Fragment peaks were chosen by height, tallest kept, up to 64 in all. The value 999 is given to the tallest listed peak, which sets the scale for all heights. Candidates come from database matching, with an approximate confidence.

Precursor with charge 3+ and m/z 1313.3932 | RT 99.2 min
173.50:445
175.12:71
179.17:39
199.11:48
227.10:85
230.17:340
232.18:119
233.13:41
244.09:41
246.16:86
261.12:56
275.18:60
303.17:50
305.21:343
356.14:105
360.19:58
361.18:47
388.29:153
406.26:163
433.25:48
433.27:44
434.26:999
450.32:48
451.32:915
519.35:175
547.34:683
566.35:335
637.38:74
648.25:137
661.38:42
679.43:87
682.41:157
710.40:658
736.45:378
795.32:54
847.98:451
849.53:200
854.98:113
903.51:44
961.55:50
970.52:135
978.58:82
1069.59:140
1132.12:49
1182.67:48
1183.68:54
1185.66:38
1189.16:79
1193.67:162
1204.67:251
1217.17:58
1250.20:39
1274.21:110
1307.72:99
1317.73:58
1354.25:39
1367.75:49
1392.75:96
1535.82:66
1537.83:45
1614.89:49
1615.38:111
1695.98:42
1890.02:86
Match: (tmtpro)-EIYPYVIQELRPTLNELGISTPEELGLDK(tmtpro)
Match probability: 99%
Modified residues: a TMTpro tag on the N-terminus and a TMTpro tag on K29
Molecular formula: C167[13C]14H291N37[15N]4O55
Calculated monoisotopic mass: 3937.1585 Da
Precursor error: -0.2 ppm
Cleavages seen: 20 of 28
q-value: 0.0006
Precursor neutral mass: 3937.158 Da
Annotated peaks:
199.11 → internal PT
227.10 → internal PE
233.13 → internal YP-CO
244.09 → internal NE
261.12 → internal YP
305.21 → whole tag
356.14 → internal PEE
360.19 → internal PYV
406.26 → a1+
434.26 → b1+
451.32 → y1+
519.35 → a2+
547.34 → b2+
566.35 → y2+
679.43 → y3+
682.41 → a3+
710.40 → b3+
736.45 → y4+
849.53 → y5+
854.98 → b11++
903.51 → b12++
961.55 → y6-NH3+
970.52 → b5+
978.58 → y6+
1069.59 → b6+
1132.12 → b16++
1182.67 → b7+
1183.68 → b7+ 13C
1193.67 → y19++
1204.67 → y8+
1217.17 → b18++
1250.20 → y20++
1307.72 → precursor-NH3+++
1367.75 → b21++
1392.75 → y10+
1535.82 → b10-NH3+
1614.89 → y26++
1615.38 → y26++ 13C
1890.02 → b13-NH3+

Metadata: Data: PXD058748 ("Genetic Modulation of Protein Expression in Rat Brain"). Material from Rattus norvegicus was analysed. Proteolysis: trypsin. Which instrument and fragmentation? Orbitrap Fusion and HCD.